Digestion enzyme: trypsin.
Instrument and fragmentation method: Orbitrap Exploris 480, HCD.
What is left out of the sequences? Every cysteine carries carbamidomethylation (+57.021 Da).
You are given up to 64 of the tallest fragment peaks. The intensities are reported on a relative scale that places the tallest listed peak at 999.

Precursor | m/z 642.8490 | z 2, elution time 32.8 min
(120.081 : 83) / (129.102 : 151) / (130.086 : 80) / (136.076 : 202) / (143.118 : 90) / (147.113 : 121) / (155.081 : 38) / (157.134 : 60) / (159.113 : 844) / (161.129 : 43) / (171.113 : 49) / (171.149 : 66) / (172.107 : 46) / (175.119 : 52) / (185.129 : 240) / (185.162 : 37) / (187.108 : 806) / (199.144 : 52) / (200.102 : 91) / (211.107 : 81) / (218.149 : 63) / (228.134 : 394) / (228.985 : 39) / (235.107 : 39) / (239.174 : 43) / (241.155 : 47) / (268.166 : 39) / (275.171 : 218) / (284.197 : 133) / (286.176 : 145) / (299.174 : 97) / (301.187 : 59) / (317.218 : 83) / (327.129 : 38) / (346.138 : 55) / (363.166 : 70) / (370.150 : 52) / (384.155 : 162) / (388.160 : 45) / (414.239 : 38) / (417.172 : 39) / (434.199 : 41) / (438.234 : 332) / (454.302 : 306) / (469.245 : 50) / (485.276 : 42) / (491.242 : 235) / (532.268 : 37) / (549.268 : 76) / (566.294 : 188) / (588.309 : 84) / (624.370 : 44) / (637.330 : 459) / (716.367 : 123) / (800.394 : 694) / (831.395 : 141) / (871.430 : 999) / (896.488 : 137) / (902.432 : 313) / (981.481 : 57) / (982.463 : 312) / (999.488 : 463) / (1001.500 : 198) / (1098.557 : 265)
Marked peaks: 157.134: a2; 175.119: y1; 185.129: b2; 284.197: b3; 454.302: b5; 588.309: y6; 716.367: y7; 831.395: y8; 902.432: y9; 1001.500: y10
Best match: LAVVADQGGAEVR (0.99)
Modified residues: none
Chemical formula: C54H93N17O19
Error: +0.1 ppm
Matched intensity: 15%
Backbone bonds with an ion: 7 of 12
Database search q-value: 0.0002
Residues the ladder does not order: L1-A2, G8-V12